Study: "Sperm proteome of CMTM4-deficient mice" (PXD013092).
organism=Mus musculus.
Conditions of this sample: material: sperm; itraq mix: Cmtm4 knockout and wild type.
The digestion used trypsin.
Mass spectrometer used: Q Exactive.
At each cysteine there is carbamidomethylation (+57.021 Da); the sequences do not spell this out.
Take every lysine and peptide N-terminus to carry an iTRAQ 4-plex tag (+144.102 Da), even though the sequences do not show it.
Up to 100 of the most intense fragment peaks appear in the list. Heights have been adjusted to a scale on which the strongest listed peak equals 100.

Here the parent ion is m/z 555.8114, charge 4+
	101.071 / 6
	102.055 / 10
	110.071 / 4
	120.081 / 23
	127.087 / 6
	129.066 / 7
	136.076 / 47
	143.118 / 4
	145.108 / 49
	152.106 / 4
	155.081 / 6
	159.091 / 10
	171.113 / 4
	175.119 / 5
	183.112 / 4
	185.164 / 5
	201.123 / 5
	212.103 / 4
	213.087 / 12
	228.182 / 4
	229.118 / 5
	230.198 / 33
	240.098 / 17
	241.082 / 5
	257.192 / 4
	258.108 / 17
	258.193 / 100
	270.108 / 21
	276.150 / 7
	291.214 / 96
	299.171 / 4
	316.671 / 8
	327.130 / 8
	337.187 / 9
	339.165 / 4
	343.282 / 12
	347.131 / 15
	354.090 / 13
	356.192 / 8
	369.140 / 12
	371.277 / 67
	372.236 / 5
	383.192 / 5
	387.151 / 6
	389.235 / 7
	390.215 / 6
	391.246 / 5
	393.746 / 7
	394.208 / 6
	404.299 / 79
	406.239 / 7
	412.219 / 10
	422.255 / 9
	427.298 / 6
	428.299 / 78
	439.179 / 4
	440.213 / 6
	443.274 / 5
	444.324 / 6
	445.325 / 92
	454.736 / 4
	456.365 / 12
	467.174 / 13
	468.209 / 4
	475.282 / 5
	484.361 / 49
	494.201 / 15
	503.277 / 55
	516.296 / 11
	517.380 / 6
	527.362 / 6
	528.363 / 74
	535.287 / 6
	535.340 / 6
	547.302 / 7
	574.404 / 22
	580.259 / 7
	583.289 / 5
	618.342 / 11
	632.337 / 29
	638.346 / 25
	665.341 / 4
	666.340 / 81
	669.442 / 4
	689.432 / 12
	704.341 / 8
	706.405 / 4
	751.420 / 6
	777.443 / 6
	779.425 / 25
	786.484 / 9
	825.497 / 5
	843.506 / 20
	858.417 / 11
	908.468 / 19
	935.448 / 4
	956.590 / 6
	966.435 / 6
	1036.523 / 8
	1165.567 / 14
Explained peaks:
| m/z | ion |
|---|---|
| 291.214 | y1 +K |
| 404.299 | y2 +I |
| 517.380 | y3 +L |
| 574.404 | y4 +G |
| 689.432 | y5 +D |
| 786.484 | y6 +P |
| 393.746 | y6 2+ |
| 843.506 | y7 +G |
| 422.255 | y7 2+ |
| 956.590 | y8 +I |
| 276.150 | b1 +M |
| 389.235 | b2 +L |
| 503.277 | b3 +N |
| 666.340 | b4 +Y |
| 779.425 | b5 +I |
| 908.468 | b6 +E |
| 1036.523 | b7 +Q |
| 1165.567 | b8 +E |
| 825.497 | y7-H2O |
| 475.282 | a3 |
| 638.346 | a4 |
| 270.108 | int. GPD |
| 327.130 | int. GPDG |
| 369.140 | int. EQE-H2O |
| 383.192 | int. IGPD |
| 387.151 | int. EQE |
| 101.071 | Imm-Q |
| 102.055 | Imm-E |
| 136.076 | Imm-Y |
| 145.108 | tag ion |
Interpretation: MLNYIEQEVIGPDGLIK
Assignment confidence: confident
Modified residues: only the fixed ones
Formula: C95[13C]6H166N22[15N]2O29S
Bond coverage: 16 of 16
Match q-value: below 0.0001
From protein: Ropporin-1 (Ropn1, Q9ESG2)
Precursor neutral mass: 2219.216 Da
Order taken from the database: none